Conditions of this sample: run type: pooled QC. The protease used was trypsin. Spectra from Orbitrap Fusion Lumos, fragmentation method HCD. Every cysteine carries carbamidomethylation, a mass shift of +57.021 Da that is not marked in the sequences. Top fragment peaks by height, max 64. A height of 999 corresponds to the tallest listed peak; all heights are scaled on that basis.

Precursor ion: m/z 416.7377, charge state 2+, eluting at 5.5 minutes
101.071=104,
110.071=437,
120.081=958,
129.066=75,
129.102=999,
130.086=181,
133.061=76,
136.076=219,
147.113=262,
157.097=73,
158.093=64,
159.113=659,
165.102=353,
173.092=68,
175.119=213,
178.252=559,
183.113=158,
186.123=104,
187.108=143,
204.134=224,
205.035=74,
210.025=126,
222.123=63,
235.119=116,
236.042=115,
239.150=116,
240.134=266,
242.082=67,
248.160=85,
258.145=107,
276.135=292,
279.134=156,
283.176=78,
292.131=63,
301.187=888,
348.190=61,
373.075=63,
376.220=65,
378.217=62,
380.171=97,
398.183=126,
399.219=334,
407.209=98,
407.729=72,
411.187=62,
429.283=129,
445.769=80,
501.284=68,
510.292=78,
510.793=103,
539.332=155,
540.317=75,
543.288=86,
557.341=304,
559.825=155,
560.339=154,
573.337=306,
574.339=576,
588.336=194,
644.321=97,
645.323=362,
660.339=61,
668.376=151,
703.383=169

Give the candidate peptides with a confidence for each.
FQQKPGK, almost certain

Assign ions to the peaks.
101.071 = imm. Q; 120.081 = imm. F; 129.102 = y1-H2O; 130.086 = y1-NH3; 147.113 = y1; 186.123 = y2-H2O; 187.108 = y2-NH3; 204.134 = y2; 276.135 = b2; 283.176 = y3-H2O; 301.187 = y3; 407.729 = p-H2O²⁺; 429.283 = y4; 540.317 = y5-NH3; 557.341 = y5; 668.376 = y6-NH3

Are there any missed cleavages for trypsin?
Zero missed sites.

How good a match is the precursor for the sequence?
Referenced to the computed m/z of 416.7374, the error is +0.7 ppm.

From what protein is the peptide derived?
Immunoglobulin kappa variable 1D-17 (IGKV1D-17, A0A075B6S4), residues 58 to 64; it is shared, with other genes numbering 1.